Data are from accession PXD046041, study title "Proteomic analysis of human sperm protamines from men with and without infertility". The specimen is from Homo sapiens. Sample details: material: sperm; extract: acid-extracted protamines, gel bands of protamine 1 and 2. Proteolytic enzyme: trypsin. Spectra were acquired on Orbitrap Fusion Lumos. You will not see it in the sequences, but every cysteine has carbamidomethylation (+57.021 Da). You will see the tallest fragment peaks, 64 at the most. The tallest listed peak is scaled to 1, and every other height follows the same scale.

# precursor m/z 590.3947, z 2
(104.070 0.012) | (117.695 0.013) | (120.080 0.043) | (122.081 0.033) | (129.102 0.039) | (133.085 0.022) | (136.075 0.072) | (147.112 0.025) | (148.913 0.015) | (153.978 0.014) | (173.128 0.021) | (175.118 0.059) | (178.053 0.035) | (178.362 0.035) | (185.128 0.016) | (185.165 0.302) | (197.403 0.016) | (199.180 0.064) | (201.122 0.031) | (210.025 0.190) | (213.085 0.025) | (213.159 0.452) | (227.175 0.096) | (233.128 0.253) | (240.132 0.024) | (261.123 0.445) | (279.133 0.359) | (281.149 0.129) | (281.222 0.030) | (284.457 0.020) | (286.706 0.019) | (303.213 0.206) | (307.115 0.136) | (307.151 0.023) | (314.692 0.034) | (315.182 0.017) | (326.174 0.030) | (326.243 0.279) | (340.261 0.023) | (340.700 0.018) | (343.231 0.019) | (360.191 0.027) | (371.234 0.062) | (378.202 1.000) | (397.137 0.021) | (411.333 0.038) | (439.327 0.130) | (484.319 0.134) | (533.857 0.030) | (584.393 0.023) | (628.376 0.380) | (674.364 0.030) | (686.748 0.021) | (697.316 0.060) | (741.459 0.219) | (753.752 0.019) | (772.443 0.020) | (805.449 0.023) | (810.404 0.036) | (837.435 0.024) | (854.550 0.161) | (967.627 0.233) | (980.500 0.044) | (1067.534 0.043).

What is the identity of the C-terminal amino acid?
It is arginine (R).

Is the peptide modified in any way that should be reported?
Modifications to report: none.

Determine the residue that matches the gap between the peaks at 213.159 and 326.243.
It works out to 113.084, which fits leucine or isoleucine (L/I) (residue mass 113.084).

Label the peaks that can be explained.
175.12 is y1 +R | 303.21 is y2 +K | 628.38 is y5 +PLD | 314.69 is y5^2+ | 741.46 is y6 +L | 371.23 is y6^2+ | 854.55 is y7 +I | 967.63 is y8 +L | 484.32 is y8^2+ | 533.86 is y9^2+ +V | 213.16 is b2 +IV | 326.24 is b3 +L | 439.33 is b4 +I | 185.17 is a2 | 411.33 is a4 | 199.18 is int LI-28 | 227.18 is int LI | 340.26 is int LIL

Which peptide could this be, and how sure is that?
1. IVLILPLDKR	99%

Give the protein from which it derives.
Uncharacterized protein C20orf144 (C20orf144, Q9BQM9), residues 45 to 54.

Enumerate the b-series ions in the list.
b2, b3 and b4.

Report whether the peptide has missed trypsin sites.
Missed cleavages: 1; C-terminal to K9.